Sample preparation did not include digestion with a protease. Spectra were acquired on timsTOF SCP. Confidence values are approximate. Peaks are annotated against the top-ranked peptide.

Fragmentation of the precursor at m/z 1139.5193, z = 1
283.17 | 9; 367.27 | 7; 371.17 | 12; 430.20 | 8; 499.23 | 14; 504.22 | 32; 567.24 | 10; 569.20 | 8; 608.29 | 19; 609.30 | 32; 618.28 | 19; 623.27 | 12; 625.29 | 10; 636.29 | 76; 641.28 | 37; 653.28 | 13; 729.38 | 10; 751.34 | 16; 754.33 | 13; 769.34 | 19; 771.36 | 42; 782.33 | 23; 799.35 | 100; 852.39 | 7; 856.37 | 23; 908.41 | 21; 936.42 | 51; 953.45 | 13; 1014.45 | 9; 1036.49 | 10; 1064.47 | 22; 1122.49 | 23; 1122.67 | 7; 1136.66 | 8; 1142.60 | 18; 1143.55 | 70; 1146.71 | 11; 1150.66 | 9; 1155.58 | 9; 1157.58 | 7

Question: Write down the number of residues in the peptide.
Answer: Length: 9 residues.

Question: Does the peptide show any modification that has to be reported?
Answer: No, there is none to report.

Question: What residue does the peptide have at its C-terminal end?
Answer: The residue is glycine (G).

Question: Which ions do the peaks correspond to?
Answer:
799.35,b6
636.29,b5
936.42,b7
771.36,a6
641.28,y5
504.22,y4
1122.49,precursor-NH3
782.33,b6-NH3
856.37,y7
1064.47,b8
908.41,a7
769.34,y6
608.29,a5
618.28,b5-H2O
499.23,b4
371.17,b3
1036.49,a8

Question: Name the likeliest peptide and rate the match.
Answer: PWSQHYHQG
Confidence: very strong, 99%

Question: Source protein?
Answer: Heterogeneous nuclear ribonucleoprotein U (HNRNPU, Q00839), residues 815 to 823.

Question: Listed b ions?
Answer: b3, b4, b5, b6, b7 and b8.